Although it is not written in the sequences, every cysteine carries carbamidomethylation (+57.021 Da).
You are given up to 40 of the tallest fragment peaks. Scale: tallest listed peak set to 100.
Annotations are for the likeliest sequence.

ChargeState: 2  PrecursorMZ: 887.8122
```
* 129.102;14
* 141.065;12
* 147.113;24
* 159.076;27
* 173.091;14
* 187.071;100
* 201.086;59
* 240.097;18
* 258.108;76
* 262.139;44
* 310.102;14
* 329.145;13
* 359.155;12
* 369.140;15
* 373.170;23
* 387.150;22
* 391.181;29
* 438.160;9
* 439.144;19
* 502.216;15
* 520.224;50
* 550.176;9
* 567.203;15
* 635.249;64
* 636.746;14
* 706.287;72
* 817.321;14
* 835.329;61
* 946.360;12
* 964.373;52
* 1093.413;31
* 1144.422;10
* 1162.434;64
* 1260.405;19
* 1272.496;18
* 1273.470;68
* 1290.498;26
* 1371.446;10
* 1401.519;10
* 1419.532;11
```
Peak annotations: y(1) +K (147.113) | y(2) +D (262.139) | y(3) +E (391.181) | y(4) +E (520.224) | y(5) +D (635.249) | y(6) +A (706.287) | y(7) +E (835.329) | y(8) +E (964.373) | y(9) +E (1093.413) | y(10) +S(+79.97) (1260.405) | b(2) +GE (187.071) | b(3) +A (258.108) | b(4) +E (387.150) | y(1)-H2O (129.102) | y(3)-H2O (373.170) | y(4)-H2O (502.216) | y(7)-H2O (817.321) | y(8)-H2O (946.360) | y(10)-H3PO4 (1162.434) | y(11)-H3PO4 (1290.498) | y(11)-NH3 (1371.446) | y(12)-H3PO4 (1419.532) | b(3)-H2O (240.097) | b(4)-H2O (369.140) | a(2) (159.076) | a(4) (359.155) | internal EA-CO (173.091) | internal EA (201.086) | internal AEQ (329.145)
Candidate: GEAEQS(+79.97)EEEADEEDK (almost certain)
Chemical formula: C65H100N17O39P
Precursor mass error: -0.2 ppm
Matched intensity: 83%
Cleavages seen: 13 of 14
Order not shown by the fragments: G1-E2

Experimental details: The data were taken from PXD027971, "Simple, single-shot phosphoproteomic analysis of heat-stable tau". Species in the dataset: Macaca mulatta and Rattus norvegicus. Heat-stable (boiled, high salt, beta-mercaptoethanol) brain lysate; DTT or TCEP reduction, iodoacetamide alkylation, trypsin digestion, C18 desalting; total or TiO2-enriched phosphopeptides; nanoAcquity C18 140 min gradient, Q Exactive Plus, top-20 DDA HCD. Recorded for this sample: material: dorsolateral prefrontal cortex; time: 15.5 years of age; age group: young; extract: heat-stable fraction, TiO2 phosphopeptide enrichment. The enzyme used for digestion was trypsin.